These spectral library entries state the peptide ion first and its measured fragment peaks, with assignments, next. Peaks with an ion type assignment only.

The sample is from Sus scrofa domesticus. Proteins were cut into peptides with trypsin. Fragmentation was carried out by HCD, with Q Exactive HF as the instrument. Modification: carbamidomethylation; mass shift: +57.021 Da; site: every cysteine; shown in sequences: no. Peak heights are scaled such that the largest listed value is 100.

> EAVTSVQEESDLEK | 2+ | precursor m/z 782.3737
129.10 <16> "y1-H2O"
143.12 <18> "int. AV-CO"
147.11 <12> "y1"
171.11 <11> "int. AV"
173.09 <29> "a2"
173.13 <12> "int. VT-CO"
183.08 <28> "b2-H2O"
183.11 <11> "int. VT-H2O"
201.09 <100> "b2"
201.12 <18> "int. VT"
282.15 <24> "b3-H2O"
300.16 <16> "b3"
383.19 <24> "b4-H2O"
389.24 <13> "y3"
470.22 <25> "b5-H2O"
504.27 <13> "y4"
569.29 <10> "b6-H2O"
591.30 <23> "y5"
720.33 <23> "y6"
849.38 <44> "y7"
959.44 <21> "y8-H2O"
960.42 <39> "y8-NH3"
977.43 <35> "y8"
1076.50 <26> "y9"
1163.54 <43> "y10"
1264.59 <45> "y11"
Reliability: 99%

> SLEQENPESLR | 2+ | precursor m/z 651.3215
101.07 <6> "imm Q"
102.05 <9> "imm E"
173.13 <100> "a2"
175.12 <11> "y1"
201.12 <35> "b2"
212.10 <5> "int. NP"
227.10 <4> "int. PE"
240.10 <20> "int. EQ-H2O"
258.11 <14> "int. EQ"
301.17 <8> "y5++"
330.16 <9> "b3"
375.23 <15> "y3"
584.30 <7> "y5-NH3"
601.33 <65> "y5"
698.34 <10> "y6-NH3"
715.37 <38> "y6"
827.39 <6> "y7-NH3"
844.41 <37> "y7"
955.44 <8> "y8-NH3"
972.47 <32> "y8"
1083.50 <5> "y9-H2O"
1101.51 <30> "y9"
Reliability: 99%

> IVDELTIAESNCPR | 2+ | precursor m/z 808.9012
185.16 <33> "a2"
213.16 <17> "b2"
245.08 <24> "int. DE"
272.17 <18> "y2"
310.18 <33> "b3-H2O"
328.19 <27> "b3"
457.23 <13> "b4"
633.28 <38> "y5"
653.35 <17> "b6-H2O"
762.32 <49> "y6"
833.35 <97> "y7"
946.43 <50> "y8"
1047.49 <100> "y9"
1160.58 <27> "y10"
1404.64 <20> "y12"
Reliability: 99%

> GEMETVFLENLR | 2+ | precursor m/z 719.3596
104.05 <39> "imm M"
120.08 <54> "imm F"
159.08 <18> "a2"
175.12 <31> "y1"
187.07 <26> "b2"
402.24 <27> "y3"
531.29 <30> "y4"
644.37 <37> "y5"
791.44 <100> "y6"
890.50 <31> "y7"
1120.60 <17> "y9"
Reliability: 90%

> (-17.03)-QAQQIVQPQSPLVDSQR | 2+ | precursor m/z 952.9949
101.07 <8> "imm Q"
175.12 <8> "y1"
257.12 <10> "int. QQ"
311.14 <45> "b3"
328.16 <19> "int. AQQ"
390.21 <21> "y3"
439.19 <87> "b4"
524.28 <19> "a5"
552.28 <58> "b5"
814.43 <17> "y7"
1126.59 <100> "y10"
1237.62 <15> "y11-NH3"
1254.63 <22> "y11"
1353.71 <18> "y12"
Reliability: 99%

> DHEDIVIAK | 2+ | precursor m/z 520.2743
102.06 <25> "imm E"
110.07 <100> "imm H"
129.10 <41> "y1-H2O"
130.09 <30> "y1-NH3"
147.11 <41> "y1"
218.15 <34> "y2"
225.10 <18> "a2"
239.11 <10> "int. HE-CO"
249.10 <22> "int. HE-H2O"
253.09 <51> "b2"
267.11 <17> "int. HE"
382.14 <15> "b3"
497.16 <30> "b4"
610.25 <41> "b5"
691.31 <12> "b6-H2O"
709.32 <46> "b6"
Reliability: 99%